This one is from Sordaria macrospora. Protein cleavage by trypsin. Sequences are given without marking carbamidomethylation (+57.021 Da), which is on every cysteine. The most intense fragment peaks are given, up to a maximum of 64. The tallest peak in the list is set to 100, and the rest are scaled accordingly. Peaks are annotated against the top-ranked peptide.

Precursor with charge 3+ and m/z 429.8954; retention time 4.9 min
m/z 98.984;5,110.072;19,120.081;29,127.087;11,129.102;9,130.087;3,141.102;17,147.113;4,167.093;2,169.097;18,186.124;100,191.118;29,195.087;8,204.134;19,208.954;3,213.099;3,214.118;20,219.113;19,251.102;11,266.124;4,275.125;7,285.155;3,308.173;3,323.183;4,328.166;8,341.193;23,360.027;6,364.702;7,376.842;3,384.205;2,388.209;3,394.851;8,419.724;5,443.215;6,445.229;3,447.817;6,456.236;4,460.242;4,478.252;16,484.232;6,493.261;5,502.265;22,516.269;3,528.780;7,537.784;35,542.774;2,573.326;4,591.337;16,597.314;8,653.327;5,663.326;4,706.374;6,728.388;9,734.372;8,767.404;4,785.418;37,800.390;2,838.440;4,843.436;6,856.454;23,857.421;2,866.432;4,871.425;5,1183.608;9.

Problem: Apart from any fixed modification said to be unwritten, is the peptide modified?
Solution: None.

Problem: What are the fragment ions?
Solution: 147.11 is y1 +K | 204.13 is y2 +G | 341.19 is y3 +H | 478.25 is y4 +H | 591.34 is y5 +L | 728.39 is y6 +H | 364.70 is y6^2+ | 785.42 is y7 +G | 856.45 is y8 +A | 502.27 is y9^2+ +F | 537.78 is y10^2+ +A | 214.12 is b2 +NV | 285.16 is b3 +A | 542.77 is b10^2+ | 129.10 is y1-H2O | 130.09 is y1-NH3 | 323.18 is y3-H2O | 460.24 is y4-H2O | 186.12 is a2 | 167.09 is GH-CO internal | 191.12 is AF-CO internal | 195.09 is GH internal | 219.11 is AF internal | 266.12 is AGH internal | 275.13 is HH internal | 308.17 is GHL internal | 388.21 is HLH internal | 445.23 is GHLH internal | 110.07 is imm. H | 120.08 is imm. F

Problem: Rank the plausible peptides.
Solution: NVAFAGHLHHGK
Confidence in the match: firm